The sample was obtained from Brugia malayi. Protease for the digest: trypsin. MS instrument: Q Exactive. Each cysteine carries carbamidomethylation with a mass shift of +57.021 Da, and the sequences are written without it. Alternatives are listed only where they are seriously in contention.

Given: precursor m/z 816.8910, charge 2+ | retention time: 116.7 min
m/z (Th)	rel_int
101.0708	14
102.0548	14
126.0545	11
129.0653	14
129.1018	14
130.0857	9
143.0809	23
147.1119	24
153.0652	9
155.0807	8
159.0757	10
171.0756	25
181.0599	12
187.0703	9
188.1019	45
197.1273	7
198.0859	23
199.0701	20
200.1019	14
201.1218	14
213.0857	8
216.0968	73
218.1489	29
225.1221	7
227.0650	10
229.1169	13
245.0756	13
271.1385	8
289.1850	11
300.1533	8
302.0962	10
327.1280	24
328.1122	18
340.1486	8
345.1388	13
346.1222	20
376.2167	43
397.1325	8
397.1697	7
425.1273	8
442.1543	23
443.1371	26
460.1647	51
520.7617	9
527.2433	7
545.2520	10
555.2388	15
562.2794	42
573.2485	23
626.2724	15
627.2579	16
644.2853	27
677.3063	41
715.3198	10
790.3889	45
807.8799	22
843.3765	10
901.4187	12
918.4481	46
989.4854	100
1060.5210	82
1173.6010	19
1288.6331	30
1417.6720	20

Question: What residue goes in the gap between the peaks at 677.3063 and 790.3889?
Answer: The difference is 113.0826, which corresponds to leucine or isoleucine (L/I), residue mass 113.0841.

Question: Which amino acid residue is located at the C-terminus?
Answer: It is lysine (K).

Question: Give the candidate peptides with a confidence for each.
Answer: NTEDLAAQLDGESAAK 99%

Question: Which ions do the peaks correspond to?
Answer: y1 at 147.11, y2 at 218.15, y3 at 289.19, y4 at 376.22, y6 at 562.28, y7 at 677.31, y8 at 790.39, y9 at 918.45, y10 at 989.49, y11 at 1060.52, y12 at 1173.60, y13 at 1288.63, y14 at 1417.67, b2 at 216.10, b3 at 345.14, b4 at 460.16, b5 at 573.25, b6 at 644.29, b7 at 715.32, b8 at 843.38, y1-H2O at 129.10, y1-NH3 at 130.09, y2-NH3 at 201.12, y6-NH3 at 545.25, y9-NH3 at 901.42, b2-H2O at 198.09, b2-NH3 at 199.07, b3-H2O at 327.13, b3-NH3 at 328.11, b4-H2O at 442.15, b4-NH3 at 443.14, b5-H2O at 555.24, b6-H2O at 626.27, b6-NH3 at 627.26, a2 at 188.10, precursor-H2O++ at 807.88, internal AA at 143.08, internal SA at 159.08, internal GE at 187.07, internal AQ at 200.10, internal ED-H2O at 227.07, internal DL at 229.12, internal ED at 245.08, internal AAQ at 271.14, internal DLA at 300.15, internal DGE at 302.10, internal TED at 346.12, immonium Q at 101.07, immonium E at 102.05

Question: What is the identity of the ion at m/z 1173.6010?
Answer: The m/z 1173.6010 peak is y12, meaning the last 12 residues (LAAQLDGESAAK), charge 1+.

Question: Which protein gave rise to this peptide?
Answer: Bm3307 (bma-unc-54.1, A0A0H5S2M8), residues 1220 to 1235; number of other genes with the same peptide: 1.

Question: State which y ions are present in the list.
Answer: y1, y2, y3, y4, y6, y7, y8, y9, y10, y11, y12, y13 and y14.